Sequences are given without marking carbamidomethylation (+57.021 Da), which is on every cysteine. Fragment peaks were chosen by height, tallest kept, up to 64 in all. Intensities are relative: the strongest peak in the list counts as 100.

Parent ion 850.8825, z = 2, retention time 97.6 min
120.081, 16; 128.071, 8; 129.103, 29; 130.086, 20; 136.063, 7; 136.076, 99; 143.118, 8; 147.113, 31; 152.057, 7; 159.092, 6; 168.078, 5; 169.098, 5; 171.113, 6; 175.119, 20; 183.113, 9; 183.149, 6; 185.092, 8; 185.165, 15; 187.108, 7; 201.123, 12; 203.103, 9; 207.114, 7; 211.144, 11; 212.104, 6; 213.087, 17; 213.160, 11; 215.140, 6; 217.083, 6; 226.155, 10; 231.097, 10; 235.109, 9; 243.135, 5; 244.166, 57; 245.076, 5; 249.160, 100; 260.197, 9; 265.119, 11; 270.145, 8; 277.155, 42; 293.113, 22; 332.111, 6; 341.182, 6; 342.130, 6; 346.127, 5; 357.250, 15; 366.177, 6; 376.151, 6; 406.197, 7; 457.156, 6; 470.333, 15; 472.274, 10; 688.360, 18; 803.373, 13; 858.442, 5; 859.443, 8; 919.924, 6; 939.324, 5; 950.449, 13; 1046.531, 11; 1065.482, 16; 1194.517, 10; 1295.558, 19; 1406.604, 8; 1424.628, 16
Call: IYETEDFDSEDLPK - confident, 99%
Calculated monoisotopic mass: 1699.7465 Da
Mass error: +2.3 ppm
Explained intensity: 70%
Bonds covered: 11 of 13
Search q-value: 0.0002
Source protein: Cathepsin Z-1 (cpz-1, G5EGP8)
Protein positions: 54-67
Assigned peaks: 120.081 Imm-F, 129.103 y1-H2O+, 130.086 y1-NH3+, 136.076 Imm-Y, 147.113 y1+, 183.149 int. LP-CO, 203.103 int. ET-CO, 211.144 int. LP, 213.087 int. ET-H2O, 217.083 int. SE, 226.155 y2-H2O+, 231.097 int. ET, 244.166 y2+, 245.076 int. ED, 249.160 a2+, 265.119 int. YE-CO, 277.155 b2+, 293.113 int. YE, 332.111 int. DSE, 346.127 int. TED, 357.250 y3+, 406.197 b3+, 472.274 y4+, 688.360 y6+, 803.373 y7+, 950.449 y8+, 1065.482 y9+, 1194.517 y10+, 1295.558 y11+, 1406.604 y12-H2O+

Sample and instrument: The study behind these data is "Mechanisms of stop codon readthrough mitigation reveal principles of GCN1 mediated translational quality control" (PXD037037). Species listed for the study: Caenorhabditis elegans and Homo sapiens. Cleavage enzyme: trypsin. Recorded with HCD fragmentation (instrument: Q Exactive HF).